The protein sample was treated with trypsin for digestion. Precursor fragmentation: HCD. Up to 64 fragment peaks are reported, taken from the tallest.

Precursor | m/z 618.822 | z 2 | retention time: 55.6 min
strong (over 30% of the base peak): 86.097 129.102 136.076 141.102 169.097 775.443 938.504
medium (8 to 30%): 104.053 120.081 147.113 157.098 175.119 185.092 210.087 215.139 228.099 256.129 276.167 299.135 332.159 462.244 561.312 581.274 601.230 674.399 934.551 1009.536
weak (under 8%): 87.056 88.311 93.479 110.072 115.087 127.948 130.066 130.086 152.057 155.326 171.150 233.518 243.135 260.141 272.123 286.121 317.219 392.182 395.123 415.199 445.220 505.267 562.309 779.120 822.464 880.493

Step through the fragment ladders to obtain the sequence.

The precursor ion at m/z 618.822 carries charge 2+, so its neutral mass is 1235.629 Da.

The y ladder begins at 19.018 (water plus a proton) and is read from the C-terminus:
y1 175.119: +156.101 = R
y2 276.167: +101.048 = T
y3 462.244: +186.077 = W
y4 561.312: +99.068 = V
y5 674.399: +113.087 = L/I
y6 775.443: +101.044 = T
y7 938.504: +163.061 = Y
y8 1009.536: +71.032 = A
Difference between MH+ and the last y ion: 227.10 = an unassigned stretch

b series, read from the N-terminus, beginning at a proton (1.007):
b? 228.099: +227.092 = an unassigned stretch
b? 299.135: +71.036 = A

So far the sequence reads [gap 227.092]AYTLVWTR, with masses in place of the unread parts. L = Leu or Ile.

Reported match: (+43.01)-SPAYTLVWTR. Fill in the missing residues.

(+43.01)-SP weighs 227.091, for the gap of 227.092.
Its calculated mass is 1235.630 Da, and the precursor gives 1235.629.

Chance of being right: 99%
Assigned peaks: imm L/I = 86.097; imm Y = 136.076; int. PA-CO = 141.102; int. PA = 169.097; y1 = 175.119; b2-H2O = 210.087; int. TL = 215.139; b2 = 228.099; y2 = 276.167; b3 = 299.135; int. PAY = 332.159; y3-NH3 = 445.220; y3 = 462.244; y8^2 = 505.267; y4 = 561.312; y5 = 674.399; y6 = 775.443; y7 = 938.504; y8 = 1009.536